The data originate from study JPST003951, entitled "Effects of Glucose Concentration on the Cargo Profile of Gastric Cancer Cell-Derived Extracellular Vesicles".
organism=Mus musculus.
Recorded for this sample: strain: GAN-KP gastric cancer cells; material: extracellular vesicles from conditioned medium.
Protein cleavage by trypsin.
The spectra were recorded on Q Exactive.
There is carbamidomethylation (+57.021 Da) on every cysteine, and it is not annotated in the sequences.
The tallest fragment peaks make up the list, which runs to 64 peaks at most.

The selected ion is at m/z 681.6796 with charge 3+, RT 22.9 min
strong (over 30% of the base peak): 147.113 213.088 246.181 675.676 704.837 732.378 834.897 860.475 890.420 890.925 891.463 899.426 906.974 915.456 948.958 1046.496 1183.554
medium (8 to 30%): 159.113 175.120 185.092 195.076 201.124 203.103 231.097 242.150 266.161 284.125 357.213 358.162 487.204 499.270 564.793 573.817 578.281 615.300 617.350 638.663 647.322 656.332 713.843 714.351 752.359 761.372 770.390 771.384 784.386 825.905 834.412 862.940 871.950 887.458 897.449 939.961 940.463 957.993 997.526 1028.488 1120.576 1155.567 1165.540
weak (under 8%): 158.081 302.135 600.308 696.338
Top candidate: ETASLRQEMHKDLEEVK 99%
Formula: C85H143N25O31S
Calculated mass: 2042.0103 Da
Precursor mass error: +3.3 ppm
Bonds covered: 13 of 16
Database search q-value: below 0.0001
Protein: Apolipoprotein A-I (APOA1, P15497)
Position in protein: 101-117
Order not shown by the fragments: S4-L5, R6-E8
Matched peaks:
y2	246.181
y1	147.113
b15²⁺	899.426
prec-H2O³⁺	675.676
b8	915.456
b9	1046.496
y7	860.475
b15-NH3²⁺	890.925
y6	732.378
y15²⁺	906.974
b14²⁺	834.897
b15-H2O²⁺	890.420
b10	1183.554
b16²⁺	948.958
b12-H2O²⁺	704.837
b2-H2O	213.088
b12²⁺ 13C	714.351
b11²⁺	656.332
b9-H2O	1028.488
b13²⁺	770.390
y8²⁺	499.270
y5	617.350
b11-H2O²⁺	647.322
int SL	201.124
y3-H2O	357.213
a2	203.103
b14-H2O²⁺	825.905
b8-H2O	897.449
a8	887.458
b10-H2O	1165.540
b13-H2O²⁺	761.372
b12²⁺	713.843
y9²⁺	564.793
y16³⁺	638.663
y14-NH3²⁺	862.940
a10	1155.567
y12²⁺	771.384
b16-H2O²⁺ 13C	940.463
int HK	266.161
y8	997.526
b2	231.097
b3-H2O	284.125
b16-H2O²⁺	939.961
int DLEE	487.204
int DLE	358.162
b3	302.135